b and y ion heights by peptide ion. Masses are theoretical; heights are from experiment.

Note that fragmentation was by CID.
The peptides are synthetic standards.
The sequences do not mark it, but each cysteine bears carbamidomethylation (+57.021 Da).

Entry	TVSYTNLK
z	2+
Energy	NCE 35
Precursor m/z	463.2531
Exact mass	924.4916
• mz[824.451] = 1 (y7)
• mz[779.393] = 1 (b7)
• mz[725.383] = 100 (y6)
• mz[666.309] = 1 (b6)
• mz[638.351] = 4 (y5)
• mz[552.266] = 1 (b5)
• mz[475.287] = 2 (y4)
• mz[451.219] = 1 (b4)
• mz[412.729] = 1 (y7 2+)
• mz[374.240] = 1 (y3)
• mz[363.195] = 1 (y6 2+)
• mz[319.679] = 1 (y5 2+)
• mz[288.155] = 2 (b3)
• mz[260.197] = 1 (y2)
• mz[238.147] = 1 (y4 2+)
• mz[201.123] = 24 (b2)
• mz[147.113] = 1 (y1)
//

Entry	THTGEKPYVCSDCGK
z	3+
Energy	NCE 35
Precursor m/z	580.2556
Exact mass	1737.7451
• mz[1375.595] = 1 (b12)
• mz[1342.577] = 1 (y11)
• mz[1213.534] = 1 (y10)
• mz[1173.536] = 1 (b10)
• mz[1085.439] = 13 (y9)
• mz[1013.505] = 2 (b9)
• mz[988.386] = 2 (y8)
• mz[914.437] = 3 (b8)
• mz[825.323] = 7 (y7)
• mz[819.356] = 1 (y14 2+)
• mz[796.827] = 9 (b14 2+)
• mz[768.316] = 4 (b13 2+)
• mz[751.373] = 73 (b7)
• mz[750.827] = 100 (y13 2+)
• mz[726.255] = 19 (y6)
• mz[700.303] = 78 (y12 2+)
• mz[688.301] = 15 (b12 2+)
• mz[671.792] = 2 (y11 2+)
• mz[654.321] = 3 (b6)
• mz[630.788] = 1 (b11 2+)
• mz[607.271] = 9 (y10 2+)
• mz[587.271] = 1 (b10 2+)
• mz[566.224] = 8 (y5)
• mz[543.223] = 21 (y9 2+)
• mz[526.226] = 9 (b5)
• mz[507.256] = 7 (b9 2+)
• mz[494.697] = 2 (y8 2+)
• mz[479.192] = 2 (y4)
• mz[457.722] = 2 (b8 2+)
• mz[413.165] = 1 (y7 2+)
• mz[397.183] = 1 (b4)
• mz[376.190] = 1 (b7 2+)
• mz[364.165] = 22 (y3)
• mz[363.631] = 2 (y6 2+)
• mz[340.162] = 6 (b3)
• mz[327.664] = 1 (b6 2+)
• mz[240.100] = 4 (y4 2+)
• mz[239.114] = 30 (b2)
• mz[204.134] = 2 (y2)
• mz[199.095] = 1 (b4 2+)
//

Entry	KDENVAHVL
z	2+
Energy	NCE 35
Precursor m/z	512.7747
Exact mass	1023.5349
• mz[896.447] = 14 (y8)
• mz[893.448] = 1 (b8)
• mz[794.379] = 29 (b7)
• mz[781.420] = 5 (y7)
• mz[657.320] = 11 (b6)
• mz[652.378] = 3 (y6)
• mz[586.283] = 5 (b5)
• mz[538.335] = 1 (y5)
• mz[487.215] = 1 (b4)
• mz[448.727] = 3 (y8 2+)
• mz[447.227] = 92 (b8 2+)
• mz[439.266] = 9 (y4)
• mz[397.693] = 100 (b7 2+)
• mz[373.172] = 1 (b3)
• mz[368.229] = 6 (y3)
• mz[244.129] = 1 (b2)
• mz[244.111] = 1 (b4 2+)
• mz[231.170] = 8 (y2)
//

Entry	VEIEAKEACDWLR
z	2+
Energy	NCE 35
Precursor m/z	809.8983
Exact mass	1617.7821
• mz[1519.721] = 1 (y12)
• mz[1444.678] = 5 (b12)
• mz[1390.678] = 4 (y11)
• mz[1331.594] = 2 (b11)
• mz[1277.594] = 14 (y10)
• mz[1148.552] = 40 (y9)
• mz[1145.514] = 28 (b10)
• mz[1077.515] = 45 (y8)
• mz[1030.487] = 4 (b9)
• mz[949.420] = 80 (y7)
• mz[870.457] = 9 (b8)
• mz[820.377] = 42 (y6)
• mz[799.420] = 14 (b7)
• mz[760.364] = 11 (y12 2+)
• mz[749.340] = 21 (y5)
• mz[722.842] = 1 (b12 2+)
• mz[695.843] = 100 (y11 2+)
• mz[670.377] = 6 (b6)
• mz[666.300] = 1 (b11 2+)
• mz[639.301] = 12 (y10 2+)
• mz[589.309] = 9 (y4)
• mz[574.779] = 25 (y9 2+)
• mz[573.261] = 1 (b10 2+)
• mz[542.282] = 9 (b5)
• mz[539.261] = 3 (y8 2+)
• mz[475.213] = 7 (y7 2+)
• mz[474.282] = 43 (y3)
• mz[471.245] = 7 (b4)
• mz[400.213] = 1 (b7 2+)
• mz[342.202] = 4 (b3)
• mz[288.203] = 2 (y2)
• mz[229.118] = 2 (b2)
//

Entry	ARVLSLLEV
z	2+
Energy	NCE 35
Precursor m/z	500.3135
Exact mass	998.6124
• mz[882.541] = 28 (b8)
• mz[772.482] = 4 (y7)
• mz[753.498] = 46 (b7)
• mz[673.413] = 2 (y6)
• mz[640.414] = 10 (b6)
• mz[560.329] = 6 (y5)
• mz[527.330] = 3 (b5)
• mz[464.795] = 6 (y8 2+)
• mz[441.774] = 100 (b8 2+)
• mz[440.298] = 9 (b4)
• mz[377.253] = 10 (b7 2+)
• mz[360.213] = 10 (y3)
• mz[327.214] = 1 (b3)
• mz[247.129] = 12 (y2)
• mz[228.146] = 2 (b2)
//